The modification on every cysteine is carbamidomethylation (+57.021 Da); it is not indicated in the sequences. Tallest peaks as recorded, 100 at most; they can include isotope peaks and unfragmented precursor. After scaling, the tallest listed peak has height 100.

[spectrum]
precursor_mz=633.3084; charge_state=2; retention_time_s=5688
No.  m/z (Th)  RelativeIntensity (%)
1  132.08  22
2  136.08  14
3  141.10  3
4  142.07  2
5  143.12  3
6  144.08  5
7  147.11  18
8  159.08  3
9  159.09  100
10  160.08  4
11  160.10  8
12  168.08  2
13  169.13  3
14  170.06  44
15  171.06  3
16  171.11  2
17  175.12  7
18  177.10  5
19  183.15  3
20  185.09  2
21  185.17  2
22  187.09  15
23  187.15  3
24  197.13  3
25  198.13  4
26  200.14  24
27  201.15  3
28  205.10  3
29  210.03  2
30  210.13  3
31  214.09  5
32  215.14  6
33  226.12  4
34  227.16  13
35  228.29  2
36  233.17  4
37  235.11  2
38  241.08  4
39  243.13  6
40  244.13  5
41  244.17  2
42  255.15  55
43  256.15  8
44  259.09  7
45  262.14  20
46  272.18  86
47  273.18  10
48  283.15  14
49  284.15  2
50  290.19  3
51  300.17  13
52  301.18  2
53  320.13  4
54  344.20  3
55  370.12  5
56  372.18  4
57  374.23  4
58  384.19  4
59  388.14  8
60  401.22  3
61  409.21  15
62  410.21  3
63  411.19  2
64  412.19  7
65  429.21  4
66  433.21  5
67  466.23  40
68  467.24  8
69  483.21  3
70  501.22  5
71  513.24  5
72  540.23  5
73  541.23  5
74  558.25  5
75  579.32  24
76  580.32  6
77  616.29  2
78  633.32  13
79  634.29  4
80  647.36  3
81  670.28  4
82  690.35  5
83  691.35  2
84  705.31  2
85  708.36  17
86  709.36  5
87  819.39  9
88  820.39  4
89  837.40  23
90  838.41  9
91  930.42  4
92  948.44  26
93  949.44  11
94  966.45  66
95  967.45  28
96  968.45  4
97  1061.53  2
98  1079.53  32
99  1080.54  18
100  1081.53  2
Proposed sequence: WLEEELGFDK
Assignment confidence: near certain
Modified residues: none
Monoisotopic mass: 1264.5976 Da
Mass error: +3.7 ppm
Explained intensity: 64%
Bonds covered: 9 of 9
Measured neutral mass: 1264.602 Da
Order not shown by the fragments: none
Assigned peaks: 159.09 = Imm-W, 272.18 = a(2)+, 966.45 = y(8)+, 466.23 = y(4)+, 1079.53 = y(9)+, 967.45 = y(8)+ 13C, 948.44 = y(8)-H2O+, 579.32 = y(5)+, 837.40 = y(7)+, 262.14 = y(2)+, 1080.54 = y(9)+ 13C, 147.11 = y(1)+, 708.36 = y(6)+, 409.21 = y(3)+, 300.17 = b(2)+, 949.44 = y(8)-H2O+ 13C, 819.39 = y(7)-H2O+, 838.41 = y(7)+ 13C, 388.14 = internal-EEE, 160.10 = Imm-W 13C, 467.24 = y(4)+ 13C, 259.09 = internal-EE, 580.32 = y(5)+ 13C, 243.13 = internal-LE, 215.14 = internal-LE-CO, 370.12 = internal-EEE-H2O, 177.10 = internal-GF-CO, 709.36 = y(6)+ 13C, 690.35 = y(6)-H2O+, 433.21 = internal-LGFD, 501.22 = internal-LEEE, 244.13 = y(2)-H2O+, 429.21 = b(3)+, 968.45 = y(8)+ 13C2, 241.08 = internal-EE-H2O, 820.39 = y(7)-H2O+ 13C, 320.13 = internal-GFD, 372.18 = internal-LEE, 205.10 = internal-GF, 401.22 = a(3)+, 410.21 = y(3)+ 13C, 143.12 = internal-LG-CO, 171.11 = internal-LG, 1061.53 = y(9)-H2O+, 1081.53 = y(9)+ 13C2, 301.18 = b(2)+ 13C

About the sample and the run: Derived from Bombyx mori. Sample details: material: whole animal; time: egg, freshly laid (white); stage: egg. Digested with trypsin. Fragmentation was carried out by HCD, with Orbitrap Exploris 480 as the instrument.